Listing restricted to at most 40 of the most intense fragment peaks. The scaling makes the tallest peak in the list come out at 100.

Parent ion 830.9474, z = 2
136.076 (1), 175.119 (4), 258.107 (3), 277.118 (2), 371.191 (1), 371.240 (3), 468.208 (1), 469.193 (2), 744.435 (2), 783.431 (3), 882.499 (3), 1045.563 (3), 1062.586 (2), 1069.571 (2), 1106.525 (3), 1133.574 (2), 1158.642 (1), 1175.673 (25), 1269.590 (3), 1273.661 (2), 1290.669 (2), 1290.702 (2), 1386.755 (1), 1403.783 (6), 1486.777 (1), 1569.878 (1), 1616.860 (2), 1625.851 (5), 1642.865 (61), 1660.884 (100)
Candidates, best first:
#1 QELDLYVC[Carbamidomethyl]LRPVR: almost certain, 99%
Mods: carbamidomethylation on C8
Calculated mass: 1659.8767 Da
Error: +2.2 ppm
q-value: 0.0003
Neutral mass: 1659.880 Da
Order not fixed by the main ion series: Q1-E2, Y6-R10, P11-V12
Ions assigned:
mz,ion
136.076,imm. Y
175.119,y1
258.107,b2
371.191,b3
371.240,y3
468.208,b4-H2O
469.193,b4-NH3
783.431,y6-NH3
882.499,y7-NH3
1045.563,y8-NH3
1062.586,y8
1158.642,y9-NH3
1175.673,y9
1273.661,y10-NH3
1290.669,b10
1290.702,y10
1386.755,y11-NH3
1403.783,y11
1486.777,b12
1660.884,p

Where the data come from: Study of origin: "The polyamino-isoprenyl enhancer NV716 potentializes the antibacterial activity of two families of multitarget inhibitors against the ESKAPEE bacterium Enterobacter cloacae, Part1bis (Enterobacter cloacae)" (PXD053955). The sample was sourced from Enterobacter cloacae. Sample details: strain: ATCC 23355; material: cell lysate; extract: streptavidin enrichment of click-labelled proteins. Digestion enzyme: trypsin. Acquisition instrument: Q Exactive Plus. Fragments with a clear isotope pattern were recalculated as singly charged ions.